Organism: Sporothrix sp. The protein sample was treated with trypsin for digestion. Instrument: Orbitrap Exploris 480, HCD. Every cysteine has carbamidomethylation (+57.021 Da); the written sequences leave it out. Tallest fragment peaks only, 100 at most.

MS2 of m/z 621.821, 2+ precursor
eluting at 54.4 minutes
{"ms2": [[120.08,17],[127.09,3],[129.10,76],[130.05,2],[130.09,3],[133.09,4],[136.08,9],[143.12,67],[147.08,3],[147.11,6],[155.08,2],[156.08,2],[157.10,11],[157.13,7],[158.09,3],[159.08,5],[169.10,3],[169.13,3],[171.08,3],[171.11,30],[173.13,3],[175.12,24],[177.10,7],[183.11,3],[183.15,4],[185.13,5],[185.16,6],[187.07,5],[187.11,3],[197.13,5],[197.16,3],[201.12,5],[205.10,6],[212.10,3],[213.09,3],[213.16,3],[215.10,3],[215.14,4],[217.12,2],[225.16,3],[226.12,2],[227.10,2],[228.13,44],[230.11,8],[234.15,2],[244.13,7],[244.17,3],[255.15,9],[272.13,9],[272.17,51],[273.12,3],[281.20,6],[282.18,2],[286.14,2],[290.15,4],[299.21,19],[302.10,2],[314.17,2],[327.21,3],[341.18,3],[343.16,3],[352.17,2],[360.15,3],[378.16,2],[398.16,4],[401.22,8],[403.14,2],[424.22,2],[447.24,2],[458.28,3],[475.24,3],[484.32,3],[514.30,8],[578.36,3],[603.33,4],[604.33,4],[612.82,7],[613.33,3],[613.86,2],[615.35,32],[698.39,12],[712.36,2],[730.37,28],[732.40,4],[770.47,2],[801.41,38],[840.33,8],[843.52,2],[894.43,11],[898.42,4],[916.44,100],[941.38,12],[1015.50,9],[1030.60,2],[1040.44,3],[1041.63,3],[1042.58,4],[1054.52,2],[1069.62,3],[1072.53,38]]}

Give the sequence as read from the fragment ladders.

Given a precursor m/z of 621.821 and a charge of 2+, the neutral mass equals 1241.627 Da.

Start at 19.018 (water plus a proton) and follow the y series from the C-terminus:
y1 175.12: +156.10 = R
y2 272.17: +97.05 = P
y3 401.22: +129.05 = E
y4 514.30: +113.08 = L/I
y5 615.35: +101.05 = T
y6 730.37: +115.02 = D
y7 801.41: +71.04 = A
y8 916.44: +115.03 = D
y9 1015.50: +99.06 = V
y10 1072.53: +57.03 = G
Subtracting the last y ion from MH+: 170.10 = possibly A + V, or G + L/I (order not shown)

We read the b series from the N-terminus, starting from a proton (1.007):
b2 171.11: +170.10 = possibly A + V, or G + L/I (order not shown)
b3 228.13: +57.02 = G
b4 327.21: +99.08 = V

Putting the steps together: <170.10>GVDADTLEPR. This is not a full sequence. Any L could be I.

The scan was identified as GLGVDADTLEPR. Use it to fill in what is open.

170.10 Da is GL, whose residues add up to 170.106.
Calculated mass 1241.625 Da; observed 1241.627 Da.

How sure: 0.99
Interpreted peaks:
| m/z | ion |
|---|---|
| 916.44 | y8 |
| 129.10 | internal-GV-28 |
| 143.12 | a2 |
| 272.17 | y2 |
| 228.13 | b3 |
| 1072.53 | y10 |
| 801.41 | y7 |
| 615.35 | y5 |
| 171.11 | b2 |
| 730.37 | y6 |
| 175.12 | y1 |
| 299.21 | a4 |
| 157.10 | internal-GV |
| 255.15 | y2-17 |
| 1015.50 | y9 |
| 272.13 | internal-GVD |
| 514.30 | y4 |
| 401.22 | y3 |
| 612.82 | precursor-18(2+) |
| 159.08 | internal-DA-28 |
| 197.13 | internal-TL-18 |
| 187.07 | internal-DA |
| 898.42 | y8-18 |
| 215.14 | internal-TL |
| 187.11 | internal-VD-28 |
| 215.10 | internal-VD |
| 327.21 | b4 |
| 158.09 | y1-17 |
| 227.10 | internal-EP |
| 424.22 | b5-18 |
| 403.14 | internal-DADT |
| 712.36 | y6-18 |
| 1054.52 | y10-18 |
| 302.10 | internal-DAD |
| 286.14 | internal-VDA |